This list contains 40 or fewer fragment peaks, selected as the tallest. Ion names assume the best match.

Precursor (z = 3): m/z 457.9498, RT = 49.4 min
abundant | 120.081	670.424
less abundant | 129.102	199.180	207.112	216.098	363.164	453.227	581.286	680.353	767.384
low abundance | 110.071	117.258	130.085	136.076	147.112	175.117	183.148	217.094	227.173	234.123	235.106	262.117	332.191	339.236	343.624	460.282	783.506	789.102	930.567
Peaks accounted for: y1 (147.112) | y3 (332.191) | y4 (460.282) | y6 (670.424) | y7 (783.506) | y8 (930.567) | b2 (227.173) | y1-H2O (129.102) | y1-NH3 (130.085) | a2 (199.180) | int(TN) (216.098) | int(NF-CO) (234.123) | int(NF) (262.117) | int(PLK) (339.236) | int(TNF) (363.164) | immonium F (120.081)
Proposed peptide: LLTNFLPLKGQK (99%)
Chemical formula: C65H110N16O16; Theoretical neutral mass: 1370.8286 Da; Matched intensity: 70%; Bonds covered: 7 of 11; Organism: Homo sapiens; Precursor neutral mass: 1370.828 Da
Further peaks fit a co-eluting peptide: FSVQMFR/2 at m/z 457.73, with y1 (175.117) | b2 (235.106) | y3 (453.227) | y4 (581.286) | y5 (680.353) | y6 (767.384)

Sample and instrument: Organism(s): Homo sapiens. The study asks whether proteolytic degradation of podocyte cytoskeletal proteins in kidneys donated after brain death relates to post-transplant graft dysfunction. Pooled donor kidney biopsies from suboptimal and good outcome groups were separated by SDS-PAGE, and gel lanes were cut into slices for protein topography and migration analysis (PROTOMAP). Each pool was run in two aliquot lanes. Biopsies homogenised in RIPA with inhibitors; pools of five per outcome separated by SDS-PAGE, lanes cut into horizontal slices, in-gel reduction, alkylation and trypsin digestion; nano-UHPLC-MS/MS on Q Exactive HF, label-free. The sample: run type: fraction series; material: kidney cortex biopsy, pooled; fraction: gel slice 15. Digested with trypsin. These spectra were measured on Q Exactive HF.